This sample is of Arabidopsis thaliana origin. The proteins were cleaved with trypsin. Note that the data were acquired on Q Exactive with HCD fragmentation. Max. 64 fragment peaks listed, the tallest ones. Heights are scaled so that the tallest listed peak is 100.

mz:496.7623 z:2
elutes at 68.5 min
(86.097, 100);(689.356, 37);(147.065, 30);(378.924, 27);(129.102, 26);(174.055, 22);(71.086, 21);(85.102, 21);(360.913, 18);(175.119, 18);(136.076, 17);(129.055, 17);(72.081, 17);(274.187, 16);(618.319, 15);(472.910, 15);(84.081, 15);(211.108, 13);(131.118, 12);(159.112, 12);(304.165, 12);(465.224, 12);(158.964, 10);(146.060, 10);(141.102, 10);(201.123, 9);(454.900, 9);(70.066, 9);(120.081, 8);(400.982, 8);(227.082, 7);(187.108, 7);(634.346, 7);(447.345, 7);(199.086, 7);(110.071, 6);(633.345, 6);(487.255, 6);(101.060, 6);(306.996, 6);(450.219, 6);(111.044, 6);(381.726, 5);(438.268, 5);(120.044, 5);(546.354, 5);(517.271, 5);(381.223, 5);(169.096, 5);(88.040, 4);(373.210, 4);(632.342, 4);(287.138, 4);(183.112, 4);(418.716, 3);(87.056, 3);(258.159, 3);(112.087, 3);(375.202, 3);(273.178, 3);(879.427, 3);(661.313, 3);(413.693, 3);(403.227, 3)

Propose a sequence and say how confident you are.
#1 LW[Trp->Kynurenin]ATNEVR - strong

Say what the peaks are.
Imm-L/I	86.097
y6+	689.356
y1+	175.119
Imm-V	72.081
y2+	274.187
y5+	618.319
b2+	304.165
y4+	517.271
Imm-N	87.056
Imm-R-NH3	112.087
b3+	375.202
y7+	879.427
y3+	403.227